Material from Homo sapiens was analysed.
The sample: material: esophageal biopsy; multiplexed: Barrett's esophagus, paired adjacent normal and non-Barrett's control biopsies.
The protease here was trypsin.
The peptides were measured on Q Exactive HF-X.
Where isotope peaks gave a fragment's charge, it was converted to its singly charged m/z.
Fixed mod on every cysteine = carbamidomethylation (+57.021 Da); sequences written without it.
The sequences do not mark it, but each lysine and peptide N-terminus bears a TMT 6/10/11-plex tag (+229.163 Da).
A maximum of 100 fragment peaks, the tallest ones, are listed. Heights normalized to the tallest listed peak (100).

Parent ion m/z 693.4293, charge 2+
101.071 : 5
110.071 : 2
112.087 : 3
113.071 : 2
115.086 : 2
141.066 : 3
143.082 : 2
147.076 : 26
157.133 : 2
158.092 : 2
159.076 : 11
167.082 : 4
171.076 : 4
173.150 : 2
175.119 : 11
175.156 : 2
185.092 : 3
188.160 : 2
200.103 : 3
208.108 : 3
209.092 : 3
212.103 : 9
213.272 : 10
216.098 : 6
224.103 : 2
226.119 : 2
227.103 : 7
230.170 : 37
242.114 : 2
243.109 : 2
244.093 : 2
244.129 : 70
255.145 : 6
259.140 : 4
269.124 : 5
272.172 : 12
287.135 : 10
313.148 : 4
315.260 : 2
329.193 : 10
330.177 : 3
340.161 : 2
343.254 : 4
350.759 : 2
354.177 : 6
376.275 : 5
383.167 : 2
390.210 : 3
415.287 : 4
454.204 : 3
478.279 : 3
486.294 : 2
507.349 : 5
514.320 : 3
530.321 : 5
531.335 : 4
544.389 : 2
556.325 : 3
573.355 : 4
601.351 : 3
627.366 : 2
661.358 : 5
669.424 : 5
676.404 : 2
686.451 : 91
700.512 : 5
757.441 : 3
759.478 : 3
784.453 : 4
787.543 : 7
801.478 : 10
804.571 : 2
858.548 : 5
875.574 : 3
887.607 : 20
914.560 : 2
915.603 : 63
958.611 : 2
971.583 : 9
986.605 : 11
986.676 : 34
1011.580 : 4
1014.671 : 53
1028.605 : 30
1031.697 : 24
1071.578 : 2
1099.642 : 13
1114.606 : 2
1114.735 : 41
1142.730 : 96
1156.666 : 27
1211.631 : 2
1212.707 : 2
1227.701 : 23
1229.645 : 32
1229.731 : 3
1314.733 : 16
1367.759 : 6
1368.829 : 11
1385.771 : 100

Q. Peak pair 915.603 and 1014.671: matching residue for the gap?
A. The gap comes to 99.068. The residue that fits is valine (V), residue mass 99.068.

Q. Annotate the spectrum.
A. y1 at 147.076 | y2 at 244.129 | b1 at 343.254 | b2 at 700.512 | b3 at 787.543 | b4 at 915.603 | b5 at 1014.671 | b6 at 1142.730 | y2-H2O at 226.119 | y2-NH3 at 227.103 | y3-H2O at 354.177 | a1 at 315.260 | a4 at 887.607 | a5 at 986.676 | a6 at 1114.735 | internal KSQ at 573.355 | immonium Q at 101.071 | cleaved tag at 230.170

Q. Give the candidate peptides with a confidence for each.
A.
* LKSQVQPQ, probability 99%

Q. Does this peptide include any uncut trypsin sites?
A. The sequence shows 1: after K2.

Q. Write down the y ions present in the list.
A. y1 and y2.

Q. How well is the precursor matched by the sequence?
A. The mass error is -0.3 ppm, as the calculated m/z is 693.4295.